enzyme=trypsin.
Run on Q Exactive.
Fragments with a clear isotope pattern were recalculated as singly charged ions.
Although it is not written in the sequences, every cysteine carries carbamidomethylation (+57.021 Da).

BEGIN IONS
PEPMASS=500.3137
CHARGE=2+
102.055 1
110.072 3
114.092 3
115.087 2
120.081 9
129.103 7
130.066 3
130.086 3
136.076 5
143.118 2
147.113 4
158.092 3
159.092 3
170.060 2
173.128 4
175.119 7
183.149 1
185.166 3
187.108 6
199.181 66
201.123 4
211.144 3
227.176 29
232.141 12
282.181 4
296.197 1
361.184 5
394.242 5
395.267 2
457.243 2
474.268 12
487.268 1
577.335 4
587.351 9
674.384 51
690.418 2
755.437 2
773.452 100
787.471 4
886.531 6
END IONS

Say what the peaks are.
{"175.119": "y1", "232.141": "y2", "361.184": "y3", "474.268": "y4", "587.351": "y5", "674.384": "y6", "773.452": "y7", "886.531": "y8", "227.176": "b2", "158.092": "y1-NH3", "457.243": "y4-NH3", "755.437": "y7-H2O", "395.267": "b4-H2O", "199.181": "a2", "173.128": "internal SL-CO", "187.108": "internal VS", "201.123": "internal SL", "102.055": "immonium E"}

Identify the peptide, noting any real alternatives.
LIVSLLEGR (near certain, 99%)

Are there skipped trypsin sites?
No, none.